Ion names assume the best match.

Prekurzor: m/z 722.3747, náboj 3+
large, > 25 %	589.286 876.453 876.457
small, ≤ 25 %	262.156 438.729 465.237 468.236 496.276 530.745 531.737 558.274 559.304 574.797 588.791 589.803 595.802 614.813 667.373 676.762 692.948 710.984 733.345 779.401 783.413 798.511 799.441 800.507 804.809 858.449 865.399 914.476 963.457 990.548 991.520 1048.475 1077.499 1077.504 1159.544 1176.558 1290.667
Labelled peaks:
ion	m/z
y4	465.24
y7	779.40
y8	876.46
y8^2	438.73
b6	733.35
b8	963.46
b9	1077.50
b10	1176.56
b10^2	588.79
y8-18	858.45
b9-17^2	530.75
b10-17	1159.54
Top hit: FDLDKNMVNVIPNSIGFNK (probable)
Elemental formula: C97H153N25O29S
Precursor error: +1.7 ppm
Share of listed intensity explained: 53%
Bond coverage: 7 of 18
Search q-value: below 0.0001
Source protein: Candidate alpha-glycosyltransferase Glycosyltransferase family 4 (Fjoh_0340, A5FN35)
Location: 155-173
Residues the ladder does not order: F1-N6, M7-V8, N13-I15, G16-K19

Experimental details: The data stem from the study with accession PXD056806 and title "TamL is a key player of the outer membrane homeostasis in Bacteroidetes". Organism of origin: Flavobacterium johnsoniae. Sample details: medium: CYE medium. Digest: trypsin. The experiment used timsTOF Pro as its mass spectrometer.